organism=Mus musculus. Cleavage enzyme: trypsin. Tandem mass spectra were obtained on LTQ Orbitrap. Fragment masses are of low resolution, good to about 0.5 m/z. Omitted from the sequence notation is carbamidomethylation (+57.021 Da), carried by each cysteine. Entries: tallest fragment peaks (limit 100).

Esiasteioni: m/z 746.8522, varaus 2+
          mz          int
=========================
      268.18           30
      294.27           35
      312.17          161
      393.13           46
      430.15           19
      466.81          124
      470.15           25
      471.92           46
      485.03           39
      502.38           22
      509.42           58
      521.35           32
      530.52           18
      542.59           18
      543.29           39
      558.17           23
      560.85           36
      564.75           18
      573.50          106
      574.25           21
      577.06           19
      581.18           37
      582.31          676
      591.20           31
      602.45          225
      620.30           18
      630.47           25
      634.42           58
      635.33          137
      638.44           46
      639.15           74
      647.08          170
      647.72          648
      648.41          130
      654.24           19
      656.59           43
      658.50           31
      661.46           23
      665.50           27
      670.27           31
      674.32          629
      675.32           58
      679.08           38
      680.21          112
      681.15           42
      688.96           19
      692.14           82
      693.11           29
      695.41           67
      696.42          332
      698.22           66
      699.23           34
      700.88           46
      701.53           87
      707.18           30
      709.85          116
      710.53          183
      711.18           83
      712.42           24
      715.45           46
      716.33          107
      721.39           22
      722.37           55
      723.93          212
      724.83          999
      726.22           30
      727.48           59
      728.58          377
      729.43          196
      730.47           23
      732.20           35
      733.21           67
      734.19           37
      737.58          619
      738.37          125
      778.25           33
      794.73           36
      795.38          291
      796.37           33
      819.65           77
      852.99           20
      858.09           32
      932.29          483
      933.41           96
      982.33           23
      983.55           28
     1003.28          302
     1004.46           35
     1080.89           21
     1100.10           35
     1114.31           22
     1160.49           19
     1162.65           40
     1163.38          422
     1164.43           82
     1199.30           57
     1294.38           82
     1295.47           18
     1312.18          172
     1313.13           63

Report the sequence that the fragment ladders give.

In neutral form, the 2+ precursor at m/z 746.8522 has a mass of 1491.690 Da.

Reading from the C-terminal end, the y series starts at water plus a proton (19.018):
y? 393.13: +374.11 = a gap, not read here
y? 521.35: +128.22 = K/Q
y? 635.33: +113.98 = N
y? 795.38: +160.05 = C(+57.02)
y? 932.29: +136.91 = H
y? 1003.28: +70.99 = A
y? 1163.38: +160.10 = C(+57.02)
From the end of the y ladder to the whole peptide (MH+): 329.32 = a gap, not read here

We read the b series from the N-terminus, starting from a proton (1.007):
b? 698.22: +697.21 = a gap, not read here
b? 858.09: +159.87 = C(+57.02)
b? 1100.10: +242.01 = a gap that fits E + L/I, or K/Q + N (order open)
b? 1199.30: +99.20 = V
b? 1312.18: +112.88 = L/I
Subtracting water and the last b ion from MH+: 162.51 = a gap, not read here

These steps get as far as (329.32 Da)CAHCN(K/Q)VL(162.51 Da), leaving the gaps open. I and L are not distinguished.

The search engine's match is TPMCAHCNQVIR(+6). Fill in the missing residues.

Gap 329.32 -> TPM (329.141)
Gap 162.51 -> R(+6) (162.121)
Its calculated mass is 1491.684 Da, and the precursor gives 1491.690.

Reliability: secure
Peaks accounted for: [(312.17, "b3-H2O"), (393.13, "y3"), (466.81, "y7^2+"), (471.92, "b4-H2O"), (521.35, "y4"), (582.31, "y9^2+"), (635.33, "y5"), (647.72, "y10^2+"), (680.21, "b6-H2O"), (681.15, "b6-H2O isotope"), (696.42, "y11^2+"), (698.22, "b6"), (699.23, "b6 isotope"), (737.58, "precursor-H2O^2+"), (778.25, "y6-NH3"), (795.38, "y6"), (796.37, "y6 isotope"), (858.09, "b7"), (932.29, "y7"), (933.41, "y7 isotope"), (1003.28, "y8"), (1004.46, "y8 isotope"), (1100.10, "b9"), (1163.38, "y9"), (1164.43, "y9 isotope"), (1199.30, "b10"), (1294.38, "y10 or b11-H2O"), (1312.18, "b11"), (1313.13, "b11 isotope")]